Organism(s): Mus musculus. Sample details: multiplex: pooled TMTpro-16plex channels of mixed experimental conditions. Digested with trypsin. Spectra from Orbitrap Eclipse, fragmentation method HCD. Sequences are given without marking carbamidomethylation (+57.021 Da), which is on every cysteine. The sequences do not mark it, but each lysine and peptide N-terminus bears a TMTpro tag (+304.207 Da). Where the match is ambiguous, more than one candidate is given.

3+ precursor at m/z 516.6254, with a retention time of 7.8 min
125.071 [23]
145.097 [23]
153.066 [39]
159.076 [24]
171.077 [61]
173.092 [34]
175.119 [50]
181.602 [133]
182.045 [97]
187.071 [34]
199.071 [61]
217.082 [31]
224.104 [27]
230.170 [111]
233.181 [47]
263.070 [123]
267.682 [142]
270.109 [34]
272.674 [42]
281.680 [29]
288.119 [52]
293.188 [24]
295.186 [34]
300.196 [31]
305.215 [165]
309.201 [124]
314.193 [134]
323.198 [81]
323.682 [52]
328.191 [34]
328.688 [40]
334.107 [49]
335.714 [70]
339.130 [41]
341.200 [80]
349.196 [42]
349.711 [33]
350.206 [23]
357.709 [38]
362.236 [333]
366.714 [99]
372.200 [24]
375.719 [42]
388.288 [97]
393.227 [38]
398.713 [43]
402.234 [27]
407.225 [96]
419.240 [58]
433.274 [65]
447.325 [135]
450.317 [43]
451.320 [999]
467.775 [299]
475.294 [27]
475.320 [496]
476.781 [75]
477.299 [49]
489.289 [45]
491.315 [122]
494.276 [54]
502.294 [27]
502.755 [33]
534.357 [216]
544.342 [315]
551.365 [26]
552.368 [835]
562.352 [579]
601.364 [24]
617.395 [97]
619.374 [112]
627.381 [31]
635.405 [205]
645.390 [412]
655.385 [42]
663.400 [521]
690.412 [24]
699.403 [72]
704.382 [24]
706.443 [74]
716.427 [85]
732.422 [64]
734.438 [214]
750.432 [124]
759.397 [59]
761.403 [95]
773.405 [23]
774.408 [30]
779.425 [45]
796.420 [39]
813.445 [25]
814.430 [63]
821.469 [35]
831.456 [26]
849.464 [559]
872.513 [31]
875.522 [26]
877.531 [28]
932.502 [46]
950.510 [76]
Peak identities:
- 451.320: y1 +K
- 552.368: y2 +T
- 699.403: y3 +M[Oxidation]
- 350.206: y3++
- 814.430: y4 +D
- 362.236: b1 +G
- 475.320: b2 +L
- 562.352: b3 +S
- 663.400: b4 +T
- 734.438: b5 +A
- 849.464: b6 +D
- 267.682: y2-H2O++
- 341.200: y3-H2O++
- 750.432: y4-CH4SO
- 796.420: y4-H2O
- 398.713: y4-H2O++
- 544.342: b3-H2O
- 645.390: b4-H2O
- 716.427: b5-H2O
- 831.456: b6-H2O
- 932.502: b7-CH4SO
- 447.325: a2
- 534.357: a3
- 635.405: a4
- 706.443: a5
- 821.469: a6
- 145.097: int(TA-CO)
- 159.076: int(AD-CO)
- 173.092: int(TA)
- 187.071: int(AD)
- 263.070: int(DM[Oxidation])
- 270.109: int(TAD-H2O)
- 288.119: int(TAD)
- 334.107: int(ADM[Oxidation])
- 305.215: cleaved tag
Rank 1: GLSTADM[Oxidation]TK
ID confidence: 99%
Mods: oxidation on M7 | Elemental formula: C53[13C]14H116N12[15N]4O22S | Calculated monoisotopic mass: 1546.8522 Da | Backbone bonds with an ion: 8 of 8 | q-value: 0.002 | Protein: Cytosol aminopeptidase (Lap3, Q9CPY7) | Protein's organism: Mus musculus | Precursor neutral mass: 1546.854 Da